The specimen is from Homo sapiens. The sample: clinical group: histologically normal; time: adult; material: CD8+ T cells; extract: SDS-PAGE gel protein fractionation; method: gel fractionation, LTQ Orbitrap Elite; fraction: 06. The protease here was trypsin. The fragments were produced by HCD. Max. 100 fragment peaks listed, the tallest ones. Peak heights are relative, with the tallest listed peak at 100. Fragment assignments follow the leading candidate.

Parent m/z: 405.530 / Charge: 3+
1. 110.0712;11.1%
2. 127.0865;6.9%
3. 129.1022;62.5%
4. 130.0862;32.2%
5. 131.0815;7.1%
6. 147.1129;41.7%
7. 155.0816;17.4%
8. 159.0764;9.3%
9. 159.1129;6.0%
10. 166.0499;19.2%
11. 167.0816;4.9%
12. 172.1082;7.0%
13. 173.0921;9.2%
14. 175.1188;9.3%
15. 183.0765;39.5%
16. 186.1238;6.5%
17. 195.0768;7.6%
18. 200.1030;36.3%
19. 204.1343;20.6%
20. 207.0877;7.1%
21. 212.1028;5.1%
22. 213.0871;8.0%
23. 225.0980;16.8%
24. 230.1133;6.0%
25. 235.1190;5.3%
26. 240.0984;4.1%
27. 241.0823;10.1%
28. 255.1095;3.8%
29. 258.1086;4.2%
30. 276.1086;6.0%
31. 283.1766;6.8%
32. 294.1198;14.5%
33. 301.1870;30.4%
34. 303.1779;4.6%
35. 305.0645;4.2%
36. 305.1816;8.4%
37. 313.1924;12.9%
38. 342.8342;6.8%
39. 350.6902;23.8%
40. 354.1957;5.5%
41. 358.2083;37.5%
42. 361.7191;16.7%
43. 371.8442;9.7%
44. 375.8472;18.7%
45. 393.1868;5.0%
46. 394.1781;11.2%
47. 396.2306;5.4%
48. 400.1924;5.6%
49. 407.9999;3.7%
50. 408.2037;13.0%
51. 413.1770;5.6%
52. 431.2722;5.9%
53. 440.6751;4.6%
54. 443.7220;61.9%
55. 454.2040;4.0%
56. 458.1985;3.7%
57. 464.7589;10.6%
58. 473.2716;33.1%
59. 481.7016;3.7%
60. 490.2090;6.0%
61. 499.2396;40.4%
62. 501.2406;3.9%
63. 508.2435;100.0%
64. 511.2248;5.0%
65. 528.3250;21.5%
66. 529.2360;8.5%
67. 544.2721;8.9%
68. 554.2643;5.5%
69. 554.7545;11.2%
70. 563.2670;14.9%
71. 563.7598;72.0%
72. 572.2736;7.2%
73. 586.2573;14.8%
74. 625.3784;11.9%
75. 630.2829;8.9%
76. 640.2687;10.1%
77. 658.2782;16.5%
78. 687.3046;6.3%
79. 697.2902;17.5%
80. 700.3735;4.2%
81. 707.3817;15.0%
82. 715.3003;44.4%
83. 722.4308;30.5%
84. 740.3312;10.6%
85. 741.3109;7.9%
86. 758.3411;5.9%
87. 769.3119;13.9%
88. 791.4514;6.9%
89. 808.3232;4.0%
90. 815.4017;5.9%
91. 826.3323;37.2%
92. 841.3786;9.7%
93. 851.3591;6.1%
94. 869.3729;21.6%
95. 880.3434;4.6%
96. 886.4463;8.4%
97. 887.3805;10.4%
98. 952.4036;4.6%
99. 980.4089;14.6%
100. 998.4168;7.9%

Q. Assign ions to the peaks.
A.
ion	m/z
internal GP-CO	127.0865
y1-H2O	129.1022
y1-NH3	130.0862
y1	147.1129
internal GP	155.0816
a2	172.1082
b2-NH3	183.0765
y2-H2O	186.1238
b2	200.1030
y2	204.1343
internal GPG	212.1028
internal QE-CO	230.1133
internal QE-H2O	240.0984
internal QE	258.1086
y3-H2O	283.1766
y3	301.1870
y7²⁺	350.6902
y4	358.2083
internal ADRG	400.1924
y8²⁺	408.2037
y9²⁺	443.7220
internal DRGE	458.1985
y10-H2O²⁺	499.2396
y10²⁺	508.2435
y6	544.2721
y11-H2O²⁺	563.2670
y11-NH3²⁺	563.7598
y11²⁺	572.2736
y7	700.3735
y8	815.4017

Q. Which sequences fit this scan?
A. AQEADRGEGPGK
Match confidence: 0.99

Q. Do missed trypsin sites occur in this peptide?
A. 1 missed: after R6.

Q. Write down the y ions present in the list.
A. y1, y2, y3, y4, y6, y7, y8, y9, y10 and y11.

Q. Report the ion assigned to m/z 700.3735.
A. m/z 700.3735 is y7: the last 7 residues (RGEGPGK), charge 1+.

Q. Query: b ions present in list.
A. b2.